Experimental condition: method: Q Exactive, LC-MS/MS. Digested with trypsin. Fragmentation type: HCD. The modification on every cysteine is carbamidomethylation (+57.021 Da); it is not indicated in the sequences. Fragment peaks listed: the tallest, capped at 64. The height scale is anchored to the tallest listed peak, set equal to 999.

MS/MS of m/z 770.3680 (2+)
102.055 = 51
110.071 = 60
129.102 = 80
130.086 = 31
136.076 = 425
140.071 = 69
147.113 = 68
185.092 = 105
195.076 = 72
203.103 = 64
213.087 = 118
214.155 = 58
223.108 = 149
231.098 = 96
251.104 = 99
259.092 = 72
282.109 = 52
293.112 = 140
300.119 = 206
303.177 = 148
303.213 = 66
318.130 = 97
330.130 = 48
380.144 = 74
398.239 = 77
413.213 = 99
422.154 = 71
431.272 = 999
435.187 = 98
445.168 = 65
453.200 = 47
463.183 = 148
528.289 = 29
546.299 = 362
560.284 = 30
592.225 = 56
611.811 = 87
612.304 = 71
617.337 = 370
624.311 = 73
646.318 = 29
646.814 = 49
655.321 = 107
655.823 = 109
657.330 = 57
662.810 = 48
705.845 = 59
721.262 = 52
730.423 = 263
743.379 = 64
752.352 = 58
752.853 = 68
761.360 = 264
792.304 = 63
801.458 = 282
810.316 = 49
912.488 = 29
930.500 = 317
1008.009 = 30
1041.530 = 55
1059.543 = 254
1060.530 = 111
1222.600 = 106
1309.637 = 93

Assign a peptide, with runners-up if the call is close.
ETSYEEALAN(deam)QRK
Probability correct: 95%

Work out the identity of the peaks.
m/z 147.11: y1
m/z 303.21: y2
m/z 431.27: y3
m/z 546.30: y4
m/z 617.34: y5
m/z 730.42: y6
m/z 801.46: y7
m/z 930.50: y8
m/z 1059.54: y9
m/z 1222.60: y10
m/z 611.81: y10^2+
m/z 1309.64: y11
m/z 655.32: y11^2+
m/z 705.85: y12^2+
m/z 231.10: b2
m/z 318.13: b3
m/z 810.32: b7
m/z 129.10: y1-H2O
m/z 130.09: y1-NH3
m/z 528.29: y4-H2O
m/z 912.49: y8-H2O
m/z 1041.53: y9-H2O
m/z 646.32: y11-H2O^2+
m/z 646.81: y11-NH3^2+
m/z 213.09: b2-H2O
m/z 300.12: b3-H2O
m/z 463.18: b4-H2O
m/z 592.23: b5-H2O
m/z 721.26: b6-H2O
m/z 792.30: b7-H2O
m/z 102.06: a1
m/z 203.10: a2
m/z 761.36: precursor-H2O^2+
m/z 223.11: internal-SY-CO
m/z 251.10: internal-SY
m/z 259.09: internal-EE
m/z 293.11: internal-YE
m/z 330.13: internal-EEA
m/z 380.14: internal-SYE
m/z 422.15: internal-YEE
m/z 136.08: imm Y
m/z 655.82: y11^2+ iso1

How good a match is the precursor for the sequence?
Calculated m/z 770.3679 implies an error of +0.1 ppm.